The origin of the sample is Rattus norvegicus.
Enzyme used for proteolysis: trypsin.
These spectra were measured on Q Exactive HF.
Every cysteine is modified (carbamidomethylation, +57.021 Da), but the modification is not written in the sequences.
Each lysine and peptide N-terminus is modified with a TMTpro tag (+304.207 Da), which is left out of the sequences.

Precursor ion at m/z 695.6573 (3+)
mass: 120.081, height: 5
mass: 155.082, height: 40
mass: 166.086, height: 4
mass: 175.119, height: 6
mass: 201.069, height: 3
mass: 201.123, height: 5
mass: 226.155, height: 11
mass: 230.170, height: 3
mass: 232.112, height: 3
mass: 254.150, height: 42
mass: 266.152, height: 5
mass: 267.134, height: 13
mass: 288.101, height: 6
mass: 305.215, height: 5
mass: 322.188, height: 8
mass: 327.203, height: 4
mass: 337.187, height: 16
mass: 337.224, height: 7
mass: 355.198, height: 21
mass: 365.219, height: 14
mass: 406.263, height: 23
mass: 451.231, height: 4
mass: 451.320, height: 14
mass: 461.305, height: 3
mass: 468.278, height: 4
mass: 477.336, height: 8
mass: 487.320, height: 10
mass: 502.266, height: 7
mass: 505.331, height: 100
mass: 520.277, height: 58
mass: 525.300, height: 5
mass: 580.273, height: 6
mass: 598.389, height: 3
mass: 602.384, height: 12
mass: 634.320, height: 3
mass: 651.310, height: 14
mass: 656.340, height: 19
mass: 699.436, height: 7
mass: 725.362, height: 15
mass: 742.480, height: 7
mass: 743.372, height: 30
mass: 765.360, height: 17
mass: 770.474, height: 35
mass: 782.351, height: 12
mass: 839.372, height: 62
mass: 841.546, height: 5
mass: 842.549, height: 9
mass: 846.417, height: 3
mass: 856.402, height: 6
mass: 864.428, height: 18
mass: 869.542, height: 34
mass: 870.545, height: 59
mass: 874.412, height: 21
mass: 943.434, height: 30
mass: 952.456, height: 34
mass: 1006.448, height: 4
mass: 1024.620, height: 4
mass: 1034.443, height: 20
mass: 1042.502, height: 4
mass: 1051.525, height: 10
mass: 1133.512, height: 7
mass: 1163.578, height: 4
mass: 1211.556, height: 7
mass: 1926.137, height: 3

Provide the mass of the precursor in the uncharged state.
The m/z less the proton mass (1.00728), all multiplied by 3, is 2083.950 Da.

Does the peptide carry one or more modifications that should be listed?
No.

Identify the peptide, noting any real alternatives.
YGMSMCVLGMAEEFR, near certain

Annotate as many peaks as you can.
  175.119 y1
  322.188 y2
  451.231 y3
  580.273 y4
  651.310 y5
  782.351 y6
  839.372 y7
  952.456 y8
  1051.525 y9
  1211.556 y10
  468.278 b1
  525.300 b2
  656.340 b3
  743.372 b4
  874.412 b5
  1034.443 b6
  1133.512 b7
  725.362 b4-H2O
  856.402 b5-H2O
  846.417 a5
  1006.448 a6
  120.081 immonium F
  305.215 cleaved tag

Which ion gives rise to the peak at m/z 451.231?
That's y3 at m/z 451.231, in other words the last 3 residues (EFR), charge 1+.

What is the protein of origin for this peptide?
Hydroxysteroid dehydrogenase-like protein 2 (Hsdl2, Q4V8F9), residues 173 to 187; it is shared, with other genes numbering 1.